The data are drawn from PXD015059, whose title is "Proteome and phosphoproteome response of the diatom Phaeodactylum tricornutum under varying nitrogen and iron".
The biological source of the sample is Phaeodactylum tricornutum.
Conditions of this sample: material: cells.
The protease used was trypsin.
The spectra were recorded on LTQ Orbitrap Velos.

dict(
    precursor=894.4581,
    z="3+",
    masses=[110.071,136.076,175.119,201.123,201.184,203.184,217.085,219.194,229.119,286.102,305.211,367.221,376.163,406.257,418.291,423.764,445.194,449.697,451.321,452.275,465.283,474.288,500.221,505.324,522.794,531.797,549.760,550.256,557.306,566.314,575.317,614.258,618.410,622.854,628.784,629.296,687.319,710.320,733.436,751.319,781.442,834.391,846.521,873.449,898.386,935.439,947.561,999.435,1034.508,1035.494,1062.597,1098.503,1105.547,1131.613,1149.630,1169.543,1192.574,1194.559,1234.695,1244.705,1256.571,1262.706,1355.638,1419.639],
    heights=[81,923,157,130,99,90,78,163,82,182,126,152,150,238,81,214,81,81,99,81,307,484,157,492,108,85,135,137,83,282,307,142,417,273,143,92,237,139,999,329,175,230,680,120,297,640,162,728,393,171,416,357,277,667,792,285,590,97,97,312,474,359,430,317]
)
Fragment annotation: H immonium (110.071), Y immonium (136.076), y1 (175.119), internal SL (201.123), internal LD (229.119), intact tag (305.211), y5²⁺ (376.163), b1 (406.257), internal DLTD (445.194), y6²⁺ (449.697), y7²⁺ (500.221), b2 (505.324), y8²⁺ (549.760), y4 (614.258), b3 (618.410), y10²⁺ (628.784), y5-CH4SO (687.319), y11²⁺ (710.320), b4 (733.436), y5 (751.319), y6-CH4SO (834.391), b5 (846.521), y6 (898.386), y7-CH4SO (935.439), b6 (947.561), y7 (999.435), y8-CH4SO (1034.508), b7 (1062.597), y8 (1098.503), y9-CH4SO (1105.547), b8-H2O (1131.613), b8 (1149.630), y9 (1169.543), y10-CH4SO (1192.574), b9-H2O (1244.705), y10 (1256.571), b9 (1262.706), y11-CH4SO (1355.638), y11 (1419.639)
First choice: (itraq8)-TVLDLTDSLYSAVTFHEM(ox)YR (confident)
Calculated mass: 2680.3361 Da | Mass error: +6.1 ppm | Bonds covered: 17 of 19 | Protein match: NAD(P)(+) transhydrogenase (Si-specific) (PHATRDRAFT_45428, B7FXN2) | Species: Phaeodactylum tricornutum | Precursor neutral mass: 2680.352 Da